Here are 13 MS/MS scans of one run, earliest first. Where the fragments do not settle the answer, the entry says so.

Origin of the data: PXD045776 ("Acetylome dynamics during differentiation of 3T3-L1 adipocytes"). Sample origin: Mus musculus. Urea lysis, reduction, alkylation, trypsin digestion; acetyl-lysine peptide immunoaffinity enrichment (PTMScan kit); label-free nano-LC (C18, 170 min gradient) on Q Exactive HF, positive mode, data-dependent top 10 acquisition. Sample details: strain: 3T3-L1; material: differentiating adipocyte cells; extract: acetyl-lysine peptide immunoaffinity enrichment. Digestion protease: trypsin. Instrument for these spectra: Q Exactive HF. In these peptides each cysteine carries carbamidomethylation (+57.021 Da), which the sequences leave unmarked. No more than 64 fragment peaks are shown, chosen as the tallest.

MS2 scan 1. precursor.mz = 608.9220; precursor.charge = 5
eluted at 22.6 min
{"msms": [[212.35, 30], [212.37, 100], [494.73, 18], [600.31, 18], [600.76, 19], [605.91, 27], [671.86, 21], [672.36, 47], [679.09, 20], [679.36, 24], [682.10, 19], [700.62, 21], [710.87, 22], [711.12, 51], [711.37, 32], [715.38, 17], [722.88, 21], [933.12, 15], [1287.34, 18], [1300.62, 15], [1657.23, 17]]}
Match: unknown
Measured neutral mass: 3039.574 Da

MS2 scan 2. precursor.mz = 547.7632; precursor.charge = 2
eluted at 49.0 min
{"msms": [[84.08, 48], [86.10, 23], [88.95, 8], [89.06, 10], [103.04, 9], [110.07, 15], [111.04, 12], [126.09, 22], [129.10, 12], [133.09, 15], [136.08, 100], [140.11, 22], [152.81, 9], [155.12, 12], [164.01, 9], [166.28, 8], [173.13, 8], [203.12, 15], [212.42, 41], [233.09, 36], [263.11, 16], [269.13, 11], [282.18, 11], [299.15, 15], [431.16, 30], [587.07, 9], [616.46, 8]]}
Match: not identified
Measured neutral mass: 1093.512 Da

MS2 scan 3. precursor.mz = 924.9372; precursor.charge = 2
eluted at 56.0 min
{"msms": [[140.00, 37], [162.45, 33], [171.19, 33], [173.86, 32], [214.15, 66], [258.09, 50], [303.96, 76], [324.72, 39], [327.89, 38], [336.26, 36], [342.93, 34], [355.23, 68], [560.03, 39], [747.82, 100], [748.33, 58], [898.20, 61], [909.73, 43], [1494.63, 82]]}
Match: QLLPCEM[+15.9949]ACNEK[+42.0106]LGK
Certainty: outside chance, 35%
Competing matches: QLLPCEM[+15.9949]ACNEKLGK[+42.0106], outside chance, 20%
The fragments leave the site open.
Measured neutral mass: 1847.860 Da
Fragment ions (top candidate): 1494.63 [y_12], 747.82 [y_12^2], 355.23 [b_3], 214.15 [a_2]

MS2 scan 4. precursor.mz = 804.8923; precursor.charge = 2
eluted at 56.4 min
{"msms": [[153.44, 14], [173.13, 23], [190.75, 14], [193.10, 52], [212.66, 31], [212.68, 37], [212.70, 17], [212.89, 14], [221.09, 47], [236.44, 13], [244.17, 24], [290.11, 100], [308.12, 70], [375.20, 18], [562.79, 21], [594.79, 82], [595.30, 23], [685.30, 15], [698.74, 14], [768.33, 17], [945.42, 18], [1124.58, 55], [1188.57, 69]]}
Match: GYSIPECQK[+42.0106]M[+15.9949]LPK
Certainty: probable, 90%
Formula: C70H113N17O22S2
Measured neutral mass: 1607.770 Da
Fragment ions: 244.17 [y_2], 1188.57 [y_9], 594.79 [y_9^2], 221.09 [b_2], 308.12 [b_3], 1124.58 [y_9-CH4SO], 562.79 [y_9-CH4SO^2], 290.11 [b_3-H2O], 193.10 [a_2], 685.30 [int(PECQK[+42.0106])]

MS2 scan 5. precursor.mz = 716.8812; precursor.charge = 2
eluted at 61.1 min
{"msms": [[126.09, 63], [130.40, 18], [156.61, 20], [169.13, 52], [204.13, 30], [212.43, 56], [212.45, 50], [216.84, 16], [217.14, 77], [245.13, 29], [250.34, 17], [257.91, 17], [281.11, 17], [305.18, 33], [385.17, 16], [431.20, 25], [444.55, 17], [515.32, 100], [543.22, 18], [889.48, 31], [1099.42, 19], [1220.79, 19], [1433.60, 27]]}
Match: IMEK[+42.0106]CTLPLTGK
Certainty: probable, 90%
Formula: C62H109N15O19S2
Measured neutral mass: 1431.748 Da
Fragment ions: 204.13 [y_2], 305.18 [y_3], 515.32 [y_5], 889.48 [y_8], 245.13 [b_2], 217.14 [a_2], 431.20 [int(MEK[+42.0106])], 126.09 [imm. K(ac)-NH3]

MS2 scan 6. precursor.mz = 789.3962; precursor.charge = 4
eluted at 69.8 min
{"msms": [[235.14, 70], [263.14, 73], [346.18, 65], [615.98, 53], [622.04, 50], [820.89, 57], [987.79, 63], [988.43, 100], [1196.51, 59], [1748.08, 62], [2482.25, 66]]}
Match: unknown
Measured neutral mass: 3153.556 Da

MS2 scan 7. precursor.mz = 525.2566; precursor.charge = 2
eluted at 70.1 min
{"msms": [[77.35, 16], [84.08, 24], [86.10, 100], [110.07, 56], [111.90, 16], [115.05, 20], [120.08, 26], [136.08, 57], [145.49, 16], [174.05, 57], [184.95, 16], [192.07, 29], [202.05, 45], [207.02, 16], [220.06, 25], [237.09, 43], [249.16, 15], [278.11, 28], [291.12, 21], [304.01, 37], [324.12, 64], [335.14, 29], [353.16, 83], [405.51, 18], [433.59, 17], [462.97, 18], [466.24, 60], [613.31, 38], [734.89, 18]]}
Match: none found
Measured neutral mass: 1048.499 Da

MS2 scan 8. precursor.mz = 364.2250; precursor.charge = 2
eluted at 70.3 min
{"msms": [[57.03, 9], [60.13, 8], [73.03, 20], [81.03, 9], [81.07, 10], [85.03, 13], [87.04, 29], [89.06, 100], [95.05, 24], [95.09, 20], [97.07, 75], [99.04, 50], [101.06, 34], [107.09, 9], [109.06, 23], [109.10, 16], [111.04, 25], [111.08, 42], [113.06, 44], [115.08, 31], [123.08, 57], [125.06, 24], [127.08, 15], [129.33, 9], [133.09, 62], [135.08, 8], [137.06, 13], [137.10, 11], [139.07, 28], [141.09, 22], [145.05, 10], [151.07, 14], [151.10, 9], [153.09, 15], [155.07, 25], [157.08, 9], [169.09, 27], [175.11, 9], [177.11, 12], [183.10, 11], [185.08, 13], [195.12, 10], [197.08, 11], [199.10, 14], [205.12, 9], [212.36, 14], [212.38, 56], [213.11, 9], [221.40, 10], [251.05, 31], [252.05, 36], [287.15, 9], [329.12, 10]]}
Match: unknown
Measured neutral mass: 726.435 Da

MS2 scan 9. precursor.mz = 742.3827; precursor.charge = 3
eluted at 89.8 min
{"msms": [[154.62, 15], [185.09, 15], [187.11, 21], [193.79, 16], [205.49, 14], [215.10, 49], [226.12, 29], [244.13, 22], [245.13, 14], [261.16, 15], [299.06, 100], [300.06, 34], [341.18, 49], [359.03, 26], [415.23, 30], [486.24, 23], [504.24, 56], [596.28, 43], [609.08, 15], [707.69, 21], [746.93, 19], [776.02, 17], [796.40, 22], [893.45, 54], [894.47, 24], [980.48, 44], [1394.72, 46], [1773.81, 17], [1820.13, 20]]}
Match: VDLPDKYPFK[+42.0106]SPSIGFMNK
Certainty: probable, 85%
Formula: C104H157N23O29S
Measured neutral mass: 2224.126 Da
Fragment ions: 261.16 [y_2], 596.28 [y_5], 796.40 [y_7], 893.45 [y_8], 980.48 [y_9], 1394.72 [y_12], 215.10 [b_2], 244.13 [y_2-NH3], 187.11 [a_2], 341.18 [int(PDK)], 415.23 [int(PFK[+42.0106])], 504.24 [int(PDKY)]

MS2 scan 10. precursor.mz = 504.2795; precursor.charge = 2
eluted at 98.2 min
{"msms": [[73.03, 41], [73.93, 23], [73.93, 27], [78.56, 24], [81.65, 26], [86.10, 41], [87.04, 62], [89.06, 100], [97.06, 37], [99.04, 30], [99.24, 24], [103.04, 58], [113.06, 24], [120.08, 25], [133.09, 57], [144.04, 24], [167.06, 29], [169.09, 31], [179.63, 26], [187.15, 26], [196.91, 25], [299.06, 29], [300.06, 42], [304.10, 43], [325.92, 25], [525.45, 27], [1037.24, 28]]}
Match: unidentified
Measured neutral mass: 1006.544 Da

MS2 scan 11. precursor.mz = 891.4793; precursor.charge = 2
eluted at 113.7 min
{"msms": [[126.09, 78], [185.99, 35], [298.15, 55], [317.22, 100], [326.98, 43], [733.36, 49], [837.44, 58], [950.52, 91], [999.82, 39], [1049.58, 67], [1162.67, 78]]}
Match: GMGGAFVLVLYDEIK[+42.0106]K
Certainty: favoured, 80%
Competing matches: GMGGAFVLVLYDEIKK[+42.0106], outside chance, 10%
The fragments leave the site open.
Measured neutral mass: 1780.944 Da
Fragment ions (top candidate): 317.22 [y_2], 837.44 [y_6], 950.52 [y_7], 1049.58 [y_8], 1162.67 [y_9], 733.36 [b_8], 126.09 [imm. K(ac)-NH3]

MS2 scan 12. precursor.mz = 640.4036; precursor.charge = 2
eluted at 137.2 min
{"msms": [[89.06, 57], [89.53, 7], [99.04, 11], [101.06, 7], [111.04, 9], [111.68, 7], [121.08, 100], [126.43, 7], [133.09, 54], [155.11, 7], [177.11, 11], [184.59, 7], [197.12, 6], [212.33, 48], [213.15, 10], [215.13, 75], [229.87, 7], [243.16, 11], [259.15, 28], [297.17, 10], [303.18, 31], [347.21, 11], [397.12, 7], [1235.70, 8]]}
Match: no confident match
Measured neutral mass: 1278.793 Da

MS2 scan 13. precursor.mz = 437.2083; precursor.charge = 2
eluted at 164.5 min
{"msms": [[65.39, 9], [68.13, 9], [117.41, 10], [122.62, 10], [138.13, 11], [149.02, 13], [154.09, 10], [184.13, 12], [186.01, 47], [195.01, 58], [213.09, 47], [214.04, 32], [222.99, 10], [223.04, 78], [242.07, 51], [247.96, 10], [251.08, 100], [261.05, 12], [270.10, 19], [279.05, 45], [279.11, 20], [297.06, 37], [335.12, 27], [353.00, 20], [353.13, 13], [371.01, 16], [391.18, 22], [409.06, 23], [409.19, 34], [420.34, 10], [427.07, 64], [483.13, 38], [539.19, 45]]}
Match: unassigned
Measured neutral mass: 872.402 Da